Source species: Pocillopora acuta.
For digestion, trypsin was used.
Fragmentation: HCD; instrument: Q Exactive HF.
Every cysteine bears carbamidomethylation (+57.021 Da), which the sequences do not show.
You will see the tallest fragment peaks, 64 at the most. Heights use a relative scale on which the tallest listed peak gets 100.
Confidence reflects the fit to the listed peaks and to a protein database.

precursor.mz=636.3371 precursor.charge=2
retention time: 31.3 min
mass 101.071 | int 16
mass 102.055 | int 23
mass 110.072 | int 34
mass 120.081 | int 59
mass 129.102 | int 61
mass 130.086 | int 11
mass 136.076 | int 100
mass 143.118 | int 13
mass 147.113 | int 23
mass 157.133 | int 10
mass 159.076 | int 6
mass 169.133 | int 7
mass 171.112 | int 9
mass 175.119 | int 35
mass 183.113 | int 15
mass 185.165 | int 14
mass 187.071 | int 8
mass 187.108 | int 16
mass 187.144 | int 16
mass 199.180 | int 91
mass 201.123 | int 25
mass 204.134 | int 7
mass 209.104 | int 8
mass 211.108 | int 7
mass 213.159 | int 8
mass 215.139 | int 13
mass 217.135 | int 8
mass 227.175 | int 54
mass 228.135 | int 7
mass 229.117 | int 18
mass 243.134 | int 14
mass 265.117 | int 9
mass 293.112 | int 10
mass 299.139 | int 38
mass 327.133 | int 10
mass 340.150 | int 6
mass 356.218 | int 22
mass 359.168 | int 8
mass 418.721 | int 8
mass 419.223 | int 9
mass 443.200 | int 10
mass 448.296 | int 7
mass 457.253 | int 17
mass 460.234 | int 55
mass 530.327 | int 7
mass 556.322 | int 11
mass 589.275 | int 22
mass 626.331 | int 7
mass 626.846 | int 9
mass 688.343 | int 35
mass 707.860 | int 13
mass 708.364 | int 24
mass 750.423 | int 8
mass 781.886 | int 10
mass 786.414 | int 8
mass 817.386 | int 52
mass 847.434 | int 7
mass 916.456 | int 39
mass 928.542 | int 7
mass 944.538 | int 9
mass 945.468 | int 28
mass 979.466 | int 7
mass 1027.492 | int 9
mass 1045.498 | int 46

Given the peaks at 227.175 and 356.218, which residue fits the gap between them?
A gap of 129.043 fits glutamate (E), residue mass 129.043.

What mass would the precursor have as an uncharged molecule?
1270.660 Da, where the mass equals 2 times (m/z − 1.00728).

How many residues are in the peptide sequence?
It contains 11 residues.

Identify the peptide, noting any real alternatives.
LLEVEVEPGMR
Confidence in the match: 0.99

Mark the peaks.
175.119 = y1, 460.234 = y4, 589.275 = y5, 688.343 = y6, 817.386 = y7, 916.456 = y8, 1045.498 = y9, 227.175 = b2, 356.218 = b3, 1027.492 = y9-18, 199.180 = a2, 102.055 = imm E

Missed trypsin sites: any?
No site was missed.

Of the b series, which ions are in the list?
b2 and b3.

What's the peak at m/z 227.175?
At m/z 227.175 the ion is b2, which denotes the first 2 residues (LL), charge 1+.